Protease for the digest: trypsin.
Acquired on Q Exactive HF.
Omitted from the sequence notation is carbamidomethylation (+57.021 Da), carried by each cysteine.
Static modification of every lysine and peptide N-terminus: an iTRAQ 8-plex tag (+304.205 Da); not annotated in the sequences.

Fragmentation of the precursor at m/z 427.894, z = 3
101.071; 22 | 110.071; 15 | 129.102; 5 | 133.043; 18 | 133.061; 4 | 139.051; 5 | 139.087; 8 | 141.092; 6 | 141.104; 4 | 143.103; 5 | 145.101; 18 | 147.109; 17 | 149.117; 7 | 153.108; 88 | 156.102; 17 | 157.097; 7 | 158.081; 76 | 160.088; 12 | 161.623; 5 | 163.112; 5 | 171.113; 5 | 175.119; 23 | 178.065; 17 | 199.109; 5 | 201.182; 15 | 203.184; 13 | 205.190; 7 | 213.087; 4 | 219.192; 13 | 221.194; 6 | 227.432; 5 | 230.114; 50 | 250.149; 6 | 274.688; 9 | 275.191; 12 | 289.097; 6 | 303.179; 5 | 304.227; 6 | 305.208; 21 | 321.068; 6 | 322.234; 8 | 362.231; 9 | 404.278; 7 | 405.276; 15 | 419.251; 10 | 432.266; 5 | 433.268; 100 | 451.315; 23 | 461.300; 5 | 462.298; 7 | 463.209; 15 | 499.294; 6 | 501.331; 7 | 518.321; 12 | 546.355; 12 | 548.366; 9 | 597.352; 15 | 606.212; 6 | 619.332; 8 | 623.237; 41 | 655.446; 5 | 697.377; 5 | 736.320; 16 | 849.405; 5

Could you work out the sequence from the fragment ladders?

Neutral precursor mass: 1280.660 Da, from m/z 427.894 at charge 3+.

y-ion ladder, read starting at the C-terminus, from H2O plus a proton (19.018):
y1 175.119: +156.101 = R
y2 303.179: +128.060 = Q
y3 463.209: +160.030 = C(+57.02)
y4 623.237: +160.028 = C(+57.02)
y5 736.320: +113.083 = L/I
y6 849.405: +113.085 = L/I
MH+ exceeds the last y ion by 432.26, corresponding to Q with the terminal +304.21

The b series goes from the N-terminus, and its starting value is a proton (1.007):
b1 433.268: +432.261 = Q with the terminal +304.21
b2 546.355: +113.087 = L/I

Peptide match QILCCQR; calc. mass 1280.664 Da. Note that the steps do not separate L from I.

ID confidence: firm, 99%
Annotation: 433.268: b1, 623.237: y4, 175.119: y1, 101.071: Q immonium, 133.043: C(cam) immonium, 736.320: y5, 405.276: a1, 463.209: y3, 546.355: b2, 606.212: y4-NH3, 849.405: y6, 303.179: y2